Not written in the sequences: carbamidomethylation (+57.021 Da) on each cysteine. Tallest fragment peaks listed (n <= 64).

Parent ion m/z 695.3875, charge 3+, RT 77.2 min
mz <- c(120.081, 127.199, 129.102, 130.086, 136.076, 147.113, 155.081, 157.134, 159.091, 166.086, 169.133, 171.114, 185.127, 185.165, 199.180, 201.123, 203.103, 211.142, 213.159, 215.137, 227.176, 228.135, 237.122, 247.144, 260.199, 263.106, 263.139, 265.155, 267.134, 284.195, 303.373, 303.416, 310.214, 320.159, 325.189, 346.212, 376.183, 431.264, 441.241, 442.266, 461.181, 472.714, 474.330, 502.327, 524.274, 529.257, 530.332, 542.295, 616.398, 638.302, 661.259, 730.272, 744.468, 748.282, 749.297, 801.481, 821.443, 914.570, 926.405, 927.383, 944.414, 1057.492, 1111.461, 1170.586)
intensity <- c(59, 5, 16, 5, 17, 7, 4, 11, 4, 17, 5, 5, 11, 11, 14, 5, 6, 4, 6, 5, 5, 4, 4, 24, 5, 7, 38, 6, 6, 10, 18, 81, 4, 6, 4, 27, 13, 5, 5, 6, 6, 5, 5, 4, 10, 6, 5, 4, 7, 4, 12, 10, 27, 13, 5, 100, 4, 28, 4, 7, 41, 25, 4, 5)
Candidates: {"NAQM(ox)AESPVLLLGGAAATLLK": "almost certain, 99%"}
Molecular formula: C91H158N24O29S
Share of listed intensity explained: 41%
Backbone bonds with an ion: 12 of 20
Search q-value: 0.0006
Protein match: 2-hydroxyacyl-CoA lyase 2 (ilvbl, A0A2B4RGW4)
Observed mass: 2083.141 Da
Residues the ladder does not order: N1-M4, A5-E6, P8-V9, G14-A15, T18-L19
Peak labels: y1 = 147.113 | y2 = 260.199 | y4 = 474.330 | y6 = 616.398 | y8 = 744.468 | y9 = 801.481 | y10 = 914.570 | b4 = 461.181 | b6 = 661.259 | b7 = 748.282 | b9 = 944.414 | b10 = 1057.492 | b11 = 1170.586 | y1-H2O = 129.102 | y1-NH3 = 130.086 | b7-H2O = 730.272 | b9-H2O = 926.405 | b9-NH3 = 927.383 | int LGG = 228.135 | int LLG = 284.195 | int PVL = 310.214

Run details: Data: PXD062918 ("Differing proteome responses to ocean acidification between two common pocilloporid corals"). The sample under study is from Stylophora pistillata. Experimental condition: material: whole body tissue; treatment: seawater pCO2 ~480 ppm (control); time: 62 days; medium: seawater at 28 C; method: Q Exactive HF, label-free. The protease used was trypsin. Ions fragmented via HCD.